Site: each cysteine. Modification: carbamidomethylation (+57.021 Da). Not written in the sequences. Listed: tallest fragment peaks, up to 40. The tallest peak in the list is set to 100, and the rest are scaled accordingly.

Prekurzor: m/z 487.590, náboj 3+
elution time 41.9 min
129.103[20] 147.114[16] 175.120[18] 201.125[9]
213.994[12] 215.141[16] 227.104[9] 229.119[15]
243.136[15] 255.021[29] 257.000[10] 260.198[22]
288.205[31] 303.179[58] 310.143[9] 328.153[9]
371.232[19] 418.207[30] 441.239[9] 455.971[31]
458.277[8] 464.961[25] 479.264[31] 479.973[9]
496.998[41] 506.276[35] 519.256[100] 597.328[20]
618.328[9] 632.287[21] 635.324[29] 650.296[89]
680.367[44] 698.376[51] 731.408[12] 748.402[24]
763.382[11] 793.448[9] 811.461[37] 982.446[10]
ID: KELPETLMTDGAR (99%)
Modifications: none; Chemical formula: C61H105N17O22S; Theoretical neutral mass: 1459.7341 Da; Explained intensity: 57%; Cleavages seen: 8 of 12; Taxon: Homo sapiens; Order not shown by the fragments: K1-L3, P4-E5, G11-A12
Interpreted peaks:
y5: 519.256
y6: 650.296
y3: 303.179
b6: 698.376
b6-18: 680.367
b7: 811.461
y4: 418.207
y6-18: 632.287
b5: 597.328
b3: 371.232
y1: 175.120
int. TL: 215.141
int. EL: 243.136
y7: 763.382
int. PET-18: 310.143
b7-18: 793.448
int. PET: 328.153
int. PE: 227.104
int. LPET: 441.239

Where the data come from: The sample is from Homo sapiens. Protease used: trypsin. Fragmentation: HCD.